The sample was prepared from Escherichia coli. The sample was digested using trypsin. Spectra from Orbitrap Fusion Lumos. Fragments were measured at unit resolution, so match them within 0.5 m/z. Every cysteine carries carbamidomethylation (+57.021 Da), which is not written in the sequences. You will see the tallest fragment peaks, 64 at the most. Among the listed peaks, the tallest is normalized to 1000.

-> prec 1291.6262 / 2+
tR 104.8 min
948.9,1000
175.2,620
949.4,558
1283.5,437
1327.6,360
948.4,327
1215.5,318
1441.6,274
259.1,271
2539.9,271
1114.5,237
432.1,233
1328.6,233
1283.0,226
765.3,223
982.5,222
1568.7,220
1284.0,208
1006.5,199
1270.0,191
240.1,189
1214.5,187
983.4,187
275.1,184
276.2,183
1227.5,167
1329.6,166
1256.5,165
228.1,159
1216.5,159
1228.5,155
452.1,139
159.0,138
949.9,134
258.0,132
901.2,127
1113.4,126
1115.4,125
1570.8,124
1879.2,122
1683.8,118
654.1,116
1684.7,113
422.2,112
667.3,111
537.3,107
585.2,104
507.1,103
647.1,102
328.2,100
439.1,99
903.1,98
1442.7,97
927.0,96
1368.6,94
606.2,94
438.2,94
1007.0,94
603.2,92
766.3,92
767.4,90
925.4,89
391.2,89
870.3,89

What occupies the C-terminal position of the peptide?
R, arginine.

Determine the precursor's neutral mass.
2581.238 Da, calculated as (m/z − 1.00728) × 2.

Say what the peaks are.
175.2 is y1 +R, 432.1 is y4 +GVT, 765.3 is y7 +YGI, 925.4 is y8 +C, 982.5 is y9 +G, 1113.4 is y10 +M, 1214.5 is y11 +T, 1327.6 is y12 +L, 1568.7 is y14 +QI, 948.9 is y17^2+ +GRN, 1006.5 is y18^2+ +D, 1256.5 is y23^2+, 159.0 is b2 +AS, 258.0 is b3 +V, 1368.6 is b13, 259.1 is y2-17, 585.2 is y6-17, 240.1 is b3-18, 1114.5 is a11, 1227.5 is a12, 1441.6 is a14, 1283.5 is prec-17^2+, 766.3 is y7 isotope, 1328.6 is y12 isotope

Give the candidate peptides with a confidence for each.
ASVQGEDGRNQILTMGCYGIGVTR - secure

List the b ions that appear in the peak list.
b2, b3 and b13.